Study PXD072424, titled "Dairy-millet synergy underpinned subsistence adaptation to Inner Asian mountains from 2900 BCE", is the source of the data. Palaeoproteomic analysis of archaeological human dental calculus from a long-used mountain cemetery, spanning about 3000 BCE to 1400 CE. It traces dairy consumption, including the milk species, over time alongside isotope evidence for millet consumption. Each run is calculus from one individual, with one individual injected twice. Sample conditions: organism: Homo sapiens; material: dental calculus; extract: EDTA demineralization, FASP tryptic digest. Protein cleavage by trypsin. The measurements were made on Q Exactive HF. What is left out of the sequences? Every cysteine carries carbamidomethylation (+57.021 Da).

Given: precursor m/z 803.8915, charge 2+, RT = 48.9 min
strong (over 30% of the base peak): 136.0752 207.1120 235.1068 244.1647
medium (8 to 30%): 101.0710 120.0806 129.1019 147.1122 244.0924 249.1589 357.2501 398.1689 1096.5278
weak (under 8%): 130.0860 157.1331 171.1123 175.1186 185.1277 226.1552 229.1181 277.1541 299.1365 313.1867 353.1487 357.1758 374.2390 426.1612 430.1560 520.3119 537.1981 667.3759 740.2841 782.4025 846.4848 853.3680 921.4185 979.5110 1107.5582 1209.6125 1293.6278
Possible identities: {"AYYIGEQDFYLPK": "very high, 99%"}
Chemical formula: C78H107N15O22; Backbone bonds with an ion: 9 of 12; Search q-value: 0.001
Ions assigned: y1 (147.1122); y2 (244.1647); y3 (357.2501); y4 (520.3119); y5 (667.3759); y6 (782.4025); y9 (1096.5278); y10 (1209.6125); b2 (235.1068); b3 (398.1689); y1-H2O (129.1019); y1-NH3 (130.0860); y2-H2O (226.1552); a2 (207.1120); internal IG (171.1123); internal QD (244.0924); internal YI-CO (249.1589); internal YI (277.1541); internal DFY (426.1612); internal GEQD (430.1560); Imm-Q (101.0710); Imm-F (120.0806); Imm-Y (136.0752)